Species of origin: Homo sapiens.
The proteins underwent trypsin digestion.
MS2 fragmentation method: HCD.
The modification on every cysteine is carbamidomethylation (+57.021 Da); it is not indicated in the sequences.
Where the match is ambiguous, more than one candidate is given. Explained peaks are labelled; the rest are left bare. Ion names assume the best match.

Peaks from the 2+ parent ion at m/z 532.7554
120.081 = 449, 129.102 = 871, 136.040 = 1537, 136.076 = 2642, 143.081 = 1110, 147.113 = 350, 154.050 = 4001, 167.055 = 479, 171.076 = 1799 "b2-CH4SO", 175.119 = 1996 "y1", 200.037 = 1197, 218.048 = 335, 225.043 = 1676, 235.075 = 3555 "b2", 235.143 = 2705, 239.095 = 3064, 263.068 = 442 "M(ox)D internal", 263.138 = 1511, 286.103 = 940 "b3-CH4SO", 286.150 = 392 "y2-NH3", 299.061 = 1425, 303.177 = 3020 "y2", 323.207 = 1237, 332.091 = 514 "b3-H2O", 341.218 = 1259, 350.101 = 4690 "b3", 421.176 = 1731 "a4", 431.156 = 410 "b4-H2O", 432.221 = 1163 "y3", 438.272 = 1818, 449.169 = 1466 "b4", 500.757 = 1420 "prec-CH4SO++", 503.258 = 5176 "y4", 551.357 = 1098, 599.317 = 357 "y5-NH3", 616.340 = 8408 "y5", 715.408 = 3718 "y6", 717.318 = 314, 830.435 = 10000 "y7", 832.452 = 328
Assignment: SM(ox)DVIAEQR
Confidence in the match: 0.99
Other contenders: nothing close
Molecular formula: C42H73N13O17S | Theoretical neutral mass: 1063.4968 Da | Bonds covered: 7 of 8 | Protein match: Transmembrane protein 185A (TMEM185A, Q8NFB2) | Location: 199-207 | Order not fixed by the main ion series: S1-M2